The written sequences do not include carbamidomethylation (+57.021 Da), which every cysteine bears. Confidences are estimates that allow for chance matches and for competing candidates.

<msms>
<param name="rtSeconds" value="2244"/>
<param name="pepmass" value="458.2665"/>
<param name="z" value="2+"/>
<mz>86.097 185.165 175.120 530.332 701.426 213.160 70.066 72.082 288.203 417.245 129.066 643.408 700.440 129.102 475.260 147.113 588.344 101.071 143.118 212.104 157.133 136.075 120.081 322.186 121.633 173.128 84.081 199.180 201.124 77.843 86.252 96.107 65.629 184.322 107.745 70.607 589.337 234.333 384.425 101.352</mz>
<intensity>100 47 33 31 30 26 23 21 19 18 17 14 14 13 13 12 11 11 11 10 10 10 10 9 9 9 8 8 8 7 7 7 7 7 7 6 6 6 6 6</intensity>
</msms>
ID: AGSGLIEIR 99%
PTMs: none
Formula: C39H70N12O13
Theoretical neutral mass: 914.5185 Da
Precursor error: -0.1 ppm
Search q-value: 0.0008
Source protein: Prohibitin (ASPBRDRAFT_194502, A0A1L9UPT5)
Species: Aspergillus brasiliensis
Precursor neutral mass: 914.518 Da
Residues whose order the peaks leave open: A1-G2
What each peak is:
mz,ion
175.120,y1
288.203,y2
417.245,y3
530.332,y4
643.408,y5
700.440,y6
129.066,b2
101.071,a2
86.097,immonium L/I

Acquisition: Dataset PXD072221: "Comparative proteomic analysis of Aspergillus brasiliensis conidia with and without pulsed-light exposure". Organism: Aspergillus brasiliensis CBS 101740. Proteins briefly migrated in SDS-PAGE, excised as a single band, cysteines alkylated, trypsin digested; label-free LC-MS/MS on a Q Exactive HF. Sample conditions: strain: CBS 101740; material: conidia; treatment: untreated control; dose: 0 J/cm2. Proteins were digested with trypsin. MS instrument: Q Exactive HF.